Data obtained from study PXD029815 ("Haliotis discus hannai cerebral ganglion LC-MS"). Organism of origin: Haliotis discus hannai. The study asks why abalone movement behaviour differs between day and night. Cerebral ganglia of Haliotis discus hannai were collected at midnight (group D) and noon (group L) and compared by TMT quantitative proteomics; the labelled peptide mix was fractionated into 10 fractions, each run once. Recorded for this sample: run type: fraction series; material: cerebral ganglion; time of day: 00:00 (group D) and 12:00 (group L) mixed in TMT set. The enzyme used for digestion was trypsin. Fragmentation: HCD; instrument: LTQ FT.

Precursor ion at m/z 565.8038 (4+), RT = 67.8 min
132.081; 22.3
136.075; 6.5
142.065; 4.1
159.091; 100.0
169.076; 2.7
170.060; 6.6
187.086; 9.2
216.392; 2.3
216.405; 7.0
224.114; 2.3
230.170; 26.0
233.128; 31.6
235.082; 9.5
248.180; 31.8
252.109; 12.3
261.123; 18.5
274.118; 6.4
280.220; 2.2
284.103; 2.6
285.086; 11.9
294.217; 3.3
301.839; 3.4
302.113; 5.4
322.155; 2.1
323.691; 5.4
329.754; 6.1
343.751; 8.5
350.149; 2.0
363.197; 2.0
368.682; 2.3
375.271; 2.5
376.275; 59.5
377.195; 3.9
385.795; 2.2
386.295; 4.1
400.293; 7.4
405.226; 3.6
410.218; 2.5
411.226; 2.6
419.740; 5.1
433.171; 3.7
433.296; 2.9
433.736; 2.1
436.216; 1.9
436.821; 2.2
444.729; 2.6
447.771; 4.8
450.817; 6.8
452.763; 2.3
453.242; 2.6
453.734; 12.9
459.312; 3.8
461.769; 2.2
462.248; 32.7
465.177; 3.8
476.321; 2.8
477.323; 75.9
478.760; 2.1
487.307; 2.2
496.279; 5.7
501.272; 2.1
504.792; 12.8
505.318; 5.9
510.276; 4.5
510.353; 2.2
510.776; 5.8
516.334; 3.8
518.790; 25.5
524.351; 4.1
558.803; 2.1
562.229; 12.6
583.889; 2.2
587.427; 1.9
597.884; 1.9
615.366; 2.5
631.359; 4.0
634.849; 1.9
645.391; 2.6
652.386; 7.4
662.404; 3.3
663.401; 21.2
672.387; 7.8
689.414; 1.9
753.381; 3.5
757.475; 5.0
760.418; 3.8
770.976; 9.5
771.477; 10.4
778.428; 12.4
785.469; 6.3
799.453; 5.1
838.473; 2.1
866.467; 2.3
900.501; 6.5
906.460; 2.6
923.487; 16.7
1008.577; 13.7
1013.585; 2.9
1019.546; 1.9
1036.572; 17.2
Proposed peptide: (+229.16)-NHGSQIGIPYWDWTK(+229.16) - 0.99
Molecular formula: C100[13C]8H156N24[15N]2O27 | Precursor error: +0.8 ppm | Source protein: Hemocyanin type 1 (A0A7R6RYX0) | Location: 3010-3024 | Order not shown by the fragments: N1-Q5, P9-W11
Fragment matches:
y1 376.275
y2 477.323
y3 663.401
y4 778.428
b5 753.381
b5^2 377.195
b6 866.467
b6^2 433.736
b7 923.487
b7^2 462.248
b8 1036.572
b8^2 518.790
y2-H2O 459.312
y3-H2O 645.391
y3-NH3^2 323.691
y4-H2O 760.418
b5-NH3^2 368.682
b7-NH3 906.460
b7-H2O^2 453.242
b7-NH3^2 453.734
b8-NH3 1019.546
b8-NH3^2 510.276
b9-NH3^2 558.803
a6 838.473
a8 1008.577
internal-PY-CO 233.128
internal-PY 261.123
internal-WD-CO 274.118
internal-WD 302.113
internal-YW-CO 322.155
internal-YW 350.149
internal-YWD 465.177
internal-PYWD 562.229
imm(Y) 136.075
imm(W) 159.091
whole tag 230.170
b8-NH3^2 13C 510.776